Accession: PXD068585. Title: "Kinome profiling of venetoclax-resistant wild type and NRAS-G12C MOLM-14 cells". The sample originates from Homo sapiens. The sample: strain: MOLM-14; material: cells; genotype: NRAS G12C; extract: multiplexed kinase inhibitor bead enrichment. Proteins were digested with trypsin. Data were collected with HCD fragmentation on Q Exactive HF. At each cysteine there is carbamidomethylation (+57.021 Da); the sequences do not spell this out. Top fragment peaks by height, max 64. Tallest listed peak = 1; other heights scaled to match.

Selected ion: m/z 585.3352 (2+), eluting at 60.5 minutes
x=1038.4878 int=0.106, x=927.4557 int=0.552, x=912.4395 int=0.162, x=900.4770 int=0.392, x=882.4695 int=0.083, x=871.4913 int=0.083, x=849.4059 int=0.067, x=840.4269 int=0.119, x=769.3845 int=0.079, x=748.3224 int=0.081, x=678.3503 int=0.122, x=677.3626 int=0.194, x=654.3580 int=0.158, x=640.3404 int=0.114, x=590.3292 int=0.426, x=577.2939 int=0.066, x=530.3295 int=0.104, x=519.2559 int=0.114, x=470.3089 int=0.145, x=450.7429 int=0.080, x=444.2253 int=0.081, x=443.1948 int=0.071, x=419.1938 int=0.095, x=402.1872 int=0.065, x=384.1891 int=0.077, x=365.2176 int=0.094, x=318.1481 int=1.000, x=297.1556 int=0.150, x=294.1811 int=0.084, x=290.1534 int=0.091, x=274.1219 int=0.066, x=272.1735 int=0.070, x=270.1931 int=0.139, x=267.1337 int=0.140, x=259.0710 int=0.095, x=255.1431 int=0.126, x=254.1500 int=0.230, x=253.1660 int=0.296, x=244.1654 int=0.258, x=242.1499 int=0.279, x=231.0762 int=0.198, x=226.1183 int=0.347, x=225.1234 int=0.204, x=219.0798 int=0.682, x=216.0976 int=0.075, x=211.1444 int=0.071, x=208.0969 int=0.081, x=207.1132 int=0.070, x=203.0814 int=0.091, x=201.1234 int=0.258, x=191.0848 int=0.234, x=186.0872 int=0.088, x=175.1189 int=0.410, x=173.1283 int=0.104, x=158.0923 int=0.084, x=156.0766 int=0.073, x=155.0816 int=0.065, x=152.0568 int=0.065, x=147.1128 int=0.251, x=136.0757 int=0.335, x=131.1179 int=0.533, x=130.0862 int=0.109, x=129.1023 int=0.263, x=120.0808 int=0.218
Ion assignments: 175.1189: y1 +R; 530.3295: y4 +ELL; 900.4770: y8; 450.7429: y8(2+); 270.1931: b2 +LR; 640.3404: b6; 769.3845: b7 +E; 882.4695: b8 +L; 158.0923: y1-17; 253.1660: b2-17
Peptide matches:
1. LRPSADELLR (prob. 0.99)
Elemental formula: C50H88N16O16; Error: -0.5 ppm; Intensity explained: 15%; Bond coverage: 5 of 9; Protein: Mitogen-activated protein kinase kinase kinase 2 (MAP3K2, Q9Y2U5); Organism: Homo sapiens; Order not fixed by the main ion series: L1-R2, P3-D6